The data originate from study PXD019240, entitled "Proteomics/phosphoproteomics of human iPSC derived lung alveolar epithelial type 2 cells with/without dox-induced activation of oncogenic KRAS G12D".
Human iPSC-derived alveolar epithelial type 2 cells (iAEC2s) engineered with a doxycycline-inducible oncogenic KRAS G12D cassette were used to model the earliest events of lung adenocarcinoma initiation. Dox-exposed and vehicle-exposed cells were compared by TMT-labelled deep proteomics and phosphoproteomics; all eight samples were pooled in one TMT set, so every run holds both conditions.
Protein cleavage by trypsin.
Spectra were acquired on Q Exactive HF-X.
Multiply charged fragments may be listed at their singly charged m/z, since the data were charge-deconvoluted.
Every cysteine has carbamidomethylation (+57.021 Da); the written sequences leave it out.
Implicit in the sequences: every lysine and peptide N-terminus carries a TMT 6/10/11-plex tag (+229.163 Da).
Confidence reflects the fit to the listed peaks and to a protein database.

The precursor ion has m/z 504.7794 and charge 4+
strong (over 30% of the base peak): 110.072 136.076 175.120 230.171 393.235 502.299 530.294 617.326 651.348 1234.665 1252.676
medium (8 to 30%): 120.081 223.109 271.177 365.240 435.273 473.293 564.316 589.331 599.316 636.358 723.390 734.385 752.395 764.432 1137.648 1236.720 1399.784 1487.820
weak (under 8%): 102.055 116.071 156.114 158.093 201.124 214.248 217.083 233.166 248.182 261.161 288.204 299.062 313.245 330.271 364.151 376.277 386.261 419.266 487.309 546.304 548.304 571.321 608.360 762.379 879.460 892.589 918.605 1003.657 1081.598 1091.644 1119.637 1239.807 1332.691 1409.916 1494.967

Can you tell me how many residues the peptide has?
Length: 12 residues.

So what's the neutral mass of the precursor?
2015.088 Da, where the mass equals 4 times (m/z − 1.00728).

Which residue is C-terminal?
Arginine, i.e. R.

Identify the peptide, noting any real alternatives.
YHSYKDLSEFLR
Chance of being right: 99%

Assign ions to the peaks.
502.299 a2
230.171 tag ion
530.294 b2
110.072 H immonium
1252.676 b6
1234.665 b6-18
393.235 b1
651.348 y5
136.076 Y immonium
175.120 y1
617.326 b3
435.273 y3
599.316 b3-18
1236.720 y8
120.081 F immonium
764.432 y6
564.316 y4
365.240 a1
589.331 a3
1137.648 b5
1399.784 y9
723.390 int(SYKD)
473.293 int(KD)
636.358 int(YKD)
271.177 y2-17
879.460 y7
217.083 int(SE)
158.093 y1-17
1119.637 b5-18
288.204 y2
364.151 int(SEF)
233.166 int(FL-28)
102.055 E immonium
546.304 y4-18
608.360 int(SYK)
762.379 b4-18
261.161 int(FL)
201.124 int(LS)

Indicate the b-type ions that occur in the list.
b1, b2, b3, b5 and b6.